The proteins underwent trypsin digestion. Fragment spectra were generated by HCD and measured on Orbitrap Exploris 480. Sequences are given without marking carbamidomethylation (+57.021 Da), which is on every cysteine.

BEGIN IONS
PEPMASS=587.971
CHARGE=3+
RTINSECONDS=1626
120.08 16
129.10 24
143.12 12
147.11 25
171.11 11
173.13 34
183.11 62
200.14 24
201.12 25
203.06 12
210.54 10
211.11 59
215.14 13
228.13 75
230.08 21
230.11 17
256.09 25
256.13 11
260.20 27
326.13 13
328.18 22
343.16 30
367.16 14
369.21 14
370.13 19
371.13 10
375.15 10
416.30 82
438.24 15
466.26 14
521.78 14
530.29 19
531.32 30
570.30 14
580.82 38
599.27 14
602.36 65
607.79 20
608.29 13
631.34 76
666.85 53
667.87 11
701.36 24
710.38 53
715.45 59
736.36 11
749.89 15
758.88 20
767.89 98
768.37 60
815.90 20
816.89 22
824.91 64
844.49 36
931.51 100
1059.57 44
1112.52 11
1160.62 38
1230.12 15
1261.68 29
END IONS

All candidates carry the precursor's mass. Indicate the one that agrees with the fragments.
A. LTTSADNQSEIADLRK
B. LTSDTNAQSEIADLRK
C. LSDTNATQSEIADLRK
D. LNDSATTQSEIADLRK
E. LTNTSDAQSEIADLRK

D fits best.

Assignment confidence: 99%
Interpreted peaks: 129.10 y(1)-H2O, 147.11 y(1), 200.14 a(2), 211.11 b(2)-NH3, 228.13 b(2), 230.08 internal-ND, 230.11 internal-TQ, 326.13 b(3)-NH3, 343.16 b(3), 375.15 internal-DSAT, 416.30 y(3), 466.26 y(8)²⁺, 521.78 y(9)-NH3²⁺, 530.29 y(9)²⁺, 531.32 y(4), 580.82 y(10)²⁺, 602.36 y(5), 631.34 y(11)²⁺, 666.85 y(12)²⁺, 701.36 y(13)-H2O²⁺, 710.38 y(13)²⁺, 715.45 y(6), 758.88 y(14)-H2O²⁺, 767.89 y(14)²⁺, 815.90 y(15)-H2O²⁺, 824.91 y(15)²⁺, 844.49 y(7), 931.51 y(8), 1059.57 y(9), 1160.62 y(10), 1261.68 y(11)